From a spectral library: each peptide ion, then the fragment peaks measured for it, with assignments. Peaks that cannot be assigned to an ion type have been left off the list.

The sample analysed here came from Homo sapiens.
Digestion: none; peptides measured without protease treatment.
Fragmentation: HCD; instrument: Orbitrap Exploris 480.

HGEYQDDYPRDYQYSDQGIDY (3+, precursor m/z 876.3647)
110.07 89 imm. H
136.08 100 imm. Y
182.08 60 y1
195.09 33 b2
279.10 18 y2-H2O
297.11 86 y2
324.13 22 b3
730.28 16 b6
834.34 68 b13²⁺
845.30 42 b7
915.87 37 b14²⁺
1008.38 30 b8
1016.89 42 b16²⁺
1080.92 19 b17²⁺
1100.93 27 b18-NH3²⁺
1109.45 73 b18²⁺
Confidence in the match: very strong, 99%

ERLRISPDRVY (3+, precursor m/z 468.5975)
112.09 14 imm. R-NH3
136.08 50 imm. Y
182.08 35 y1
278.17 37 b4²⁺
325.17 31 y5²⁺
378.23 10 b6²⁺
381.22 56 b3-H2O
425.58 78 y10³⁺
437.25 32 y3
462.59 62 prec-H2O³⁺
484.27 58 b8²⁺
538.31 32 b4-NH3
552.28 16 y4
553.81 62 b9-NH3²⁺
559.82 38 y9²⁺
603.34 12 b10-NH3²⁺
629.36 12 y10-NH3²⁺
649.33 100 y5
651.40 17 b5-NH3
736.36 32 y6
849.44 15 y7
Confidence in the match: very strong, 99%

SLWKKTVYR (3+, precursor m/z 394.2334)
136.08 2 imm. Y
159.09 33 imm. W
173.13 100 a2
175.12 8 y1
201.12 7 b2
257.20 3 int. KK
272.18 2 int. LW-CO
300.17 2 int. LW
315.18 6 int. WK
321.15 3 y2-NH3
325.19 1 y5-NH3²⁺
333.70 2 y5²⁺
338.18 14 y2
365.22 2 y8³⁺
388.74 2 y6-H2O²⁺
389.24 3 y6-NH3²⁺
397.75 10 y6²⁺
437.25 12 y3
443.28 2 int. WKK
481.78 3 y7-H2O²⁺
482.28 7 y7-NH3²⁺
490.79 22 y7²⁺
520.29 2 y4-H2O
538.30 27 y4
544.32 1 int. WKKT
547.33 3 y8²⁺
643.40 2 b5
648.38 3 y5-H2O
649.37 3 y5-NH3
666.39 47 y5
776.48 1 y6-H2O
794.49 14 y6
Confidence in the match: very strong, 99%